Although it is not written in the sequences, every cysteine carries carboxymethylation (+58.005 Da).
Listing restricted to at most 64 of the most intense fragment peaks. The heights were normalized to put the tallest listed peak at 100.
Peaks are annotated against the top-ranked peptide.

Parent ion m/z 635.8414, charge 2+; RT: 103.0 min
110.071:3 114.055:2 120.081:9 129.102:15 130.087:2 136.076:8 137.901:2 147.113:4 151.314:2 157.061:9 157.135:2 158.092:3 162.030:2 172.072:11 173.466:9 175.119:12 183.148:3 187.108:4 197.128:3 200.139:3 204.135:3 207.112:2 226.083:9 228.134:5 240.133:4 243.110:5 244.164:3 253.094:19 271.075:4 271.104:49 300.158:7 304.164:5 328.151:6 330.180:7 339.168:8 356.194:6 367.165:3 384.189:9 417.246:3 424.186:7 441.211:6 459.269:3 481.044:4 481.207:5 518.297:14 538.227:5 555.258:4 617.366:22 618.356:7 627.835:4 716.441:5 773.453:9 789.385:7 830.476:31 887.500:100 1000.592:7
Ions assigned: 157.061 b_2+ | 158.092 y_1-NH3+ | 172.072 int(GN) | 175.119 y_1+ | 200.139 int(NL-CO) | 228.134 int(NL) | 243.110 a_3+ | 253.094 b_3-H2O+ | 271.104 b_3+ | 304.164 y_2+ | 356.194 a_4+ | 367.165 b_4-NH3+ | 384.189 b_4+ | 417.246 y_3+ | 424.186 b_5-NH3+ | 441.211 b_5+ | 481.207 b_6-NH3+ | 518.297 y_4+ | 538.227 b_7-NH3+ | 555.258 b_7+ | 617.366 y_5+ | 716.441 y_6+ | 773.453 y_7+ | 830.476 y_8+ | 887.500 y_9+ | 1000.592 y_10+
Peptide matches:
1. (fo)-AGNLGGGVVTIER | 75%
Measured neutral mass: 1269.668 Da

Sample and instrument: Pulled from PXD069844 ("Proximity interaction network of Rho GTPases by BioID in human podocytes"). Source species: Homo sapiens. Digestion protease: trypsin. Spectra from Orbitrap Fusion.